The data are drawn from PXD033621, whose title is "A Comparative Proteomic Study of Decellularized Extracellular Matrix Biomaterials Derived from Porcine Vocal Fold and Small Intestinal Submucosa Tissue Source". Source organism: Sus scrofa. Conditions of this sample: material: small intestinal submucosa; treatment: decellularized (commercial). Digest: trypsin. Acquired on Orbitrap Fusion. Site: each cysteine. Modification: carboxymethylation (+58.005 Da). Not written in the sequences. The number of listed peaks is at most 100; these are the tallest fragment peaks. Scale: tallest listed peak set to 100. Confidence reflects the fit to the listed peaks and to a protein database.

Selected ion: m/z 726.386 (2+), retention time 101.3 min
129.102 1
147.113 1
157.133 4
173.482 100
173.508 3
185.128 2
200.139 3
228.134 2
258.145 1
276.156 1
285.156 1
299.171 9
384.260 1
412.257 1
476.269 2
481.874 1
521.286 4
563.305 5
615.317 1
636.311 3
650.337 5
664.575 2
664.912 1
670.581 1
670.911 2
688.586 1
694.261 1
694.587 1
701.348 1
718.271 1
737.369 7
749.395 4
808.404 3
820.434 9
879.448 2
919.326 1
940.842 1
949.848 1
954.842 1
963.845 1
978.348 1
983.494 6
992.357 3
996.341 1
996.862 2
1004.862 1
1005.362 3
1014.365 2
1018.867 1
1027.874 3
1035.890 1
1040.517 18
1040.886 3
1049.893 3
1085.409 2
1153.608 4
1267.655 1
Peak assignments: y4 at 521.286; y5 at 636.311; y6 at 749.395; y7 at 820.434; y8 at 983.494; y9 at 1040.517; y10 at 1153.608; y11 at 1267.655; b2 at 185.128; b3 at 299.171; b4 at 412.257; b6-NH3 at 615.317; a2 at 157.133; a4 at 384.260; int(NLG) at 285.156
Interpretation: ALNLGYALDFAQR
Assignment confidence: confident
Molecular formula: C66H102N18O19
Theoretical neutral mass: 1450.7569 Da
Explained intensity: 27%
Bonds covered: 8 of 12
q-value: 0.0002
Precursor neutral mass: 1450.757 Da